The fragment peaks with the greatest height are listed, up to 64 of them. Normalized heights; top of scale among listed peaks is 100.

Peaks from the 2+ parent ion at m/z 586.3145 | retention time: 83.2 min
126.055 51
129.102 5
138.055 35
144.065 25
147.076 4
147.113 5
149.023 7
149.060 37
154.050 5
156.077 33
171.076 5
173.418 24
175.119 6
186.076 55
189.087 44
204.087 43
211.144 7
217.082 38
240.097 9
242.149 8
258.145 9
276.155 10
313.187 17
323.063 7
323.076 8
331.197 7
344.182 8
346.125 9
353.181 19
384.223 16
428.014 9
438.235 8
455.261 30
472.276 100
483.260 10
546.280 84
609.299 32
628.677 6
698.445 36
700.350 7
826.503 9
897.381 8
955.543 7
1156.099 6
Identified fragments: 147.113 = y1, 276.155 = y2, 472.276 = y4, 698.445 = y6, 826.503 = y7, 955.543 = y8, 217.082 = b2, 346.125 = b3, 700.350 = b6, 129.102 = y1-H2O, 258.145 = y2-H2O, 189.087 = a2
Match: SEEQLLPVEK
Match probability: 0.99
Mods: none
Elemental formula: C51H86N12O19
Theoretical neutral mass: 1170.6132 Da
Mass error: +1.0 ppm
Intensity explained: 31%
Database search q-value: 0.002
From protein: U5 small nuclear ribonucleoprotein 200 kDa helicase (SNRNP200, O75643)
Location: 457-466
Species: Homo sapiens
Measured neutral mass: 1170.614 Da
Order not fixed by the main ion series: S1-E2, P7-V8

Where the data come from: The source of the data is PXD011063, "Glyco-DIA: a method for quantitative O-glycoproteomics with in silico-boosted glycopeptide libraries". Organism: Homo sapiens. Experimental condition: material: serum; depletion: top 12 abundant proteins depleted; extract: Jacalin lectin enrichment (T/Tn glycopeptides), high-pH fractionated. Enzyme used for proteolysis: trypsin. The instrument in this experiment was Orbitrap Fusion; ions were fragmented by HCD.